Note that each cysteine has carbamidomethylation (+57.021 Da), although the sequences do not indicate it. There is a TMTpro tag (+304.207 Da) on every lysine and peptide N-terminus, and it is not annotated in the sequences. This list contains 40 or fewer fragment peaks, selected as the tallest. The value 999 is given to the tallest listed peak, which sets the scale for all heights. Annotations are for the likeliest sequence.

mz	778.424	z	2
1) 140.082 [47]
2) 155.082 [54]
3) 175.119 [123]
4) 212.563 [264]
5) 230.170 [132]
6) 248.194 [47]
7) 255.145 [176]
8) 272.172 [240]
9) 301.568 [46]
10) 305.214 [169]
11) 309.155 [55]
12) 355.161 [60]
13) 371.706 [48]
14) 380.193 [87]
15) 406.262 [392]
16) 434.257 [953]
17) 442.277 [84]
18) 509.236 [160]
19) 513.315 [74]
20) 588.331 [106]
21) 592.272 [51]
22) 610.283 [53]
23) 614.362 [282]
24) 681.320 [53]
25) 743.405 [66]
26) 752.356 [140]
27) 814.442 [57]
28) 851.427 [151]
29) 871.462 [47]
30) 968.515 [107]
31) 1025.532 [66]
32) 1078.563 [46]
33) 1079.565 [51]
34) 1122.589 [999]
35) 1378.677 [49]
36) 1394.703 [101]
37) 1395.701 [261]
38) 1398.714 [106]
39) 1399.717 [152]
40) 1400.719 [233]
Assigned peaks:
155.08 → internal-PG
175.12 → y1
255.15 → y2-NH3
272.17 → y2
305.21 → cleaved tag
309.16 → internal-PGPG
355.16 → internal-PGAE
380.19 → internal-PGPGA
406.26 → a1
434.26 → b1
442.28 → y4
509.24 → internal-PGPGAE
513.32 → y5
588.33 → b3
614.36 → y6
743.41 → y7
814.44 → y8
871.46 → y9
968.52 → y10
1025.53 → y11
1122.59 → y12
Leading candidate: EPGPGAETAAVPR 0.99
Mods: only the fixed ones | Calculated mass: 1554.8327 Da | Protein match: 5'-nucleotidase, cytosolic IA (Nt5c1a, D3ZVD3) | Taxon: Rattus norvegicus | Precursor neutral mass: 1554.833 Da | Order not shown by the fragments: A10-V11

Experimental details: Species sampled: Rattus norvegicus. The sample: material: whole brain. Enzymatic digestion was performed using trypsin. How were the spectra acquired? On Orbitrap Fusion, using HCD.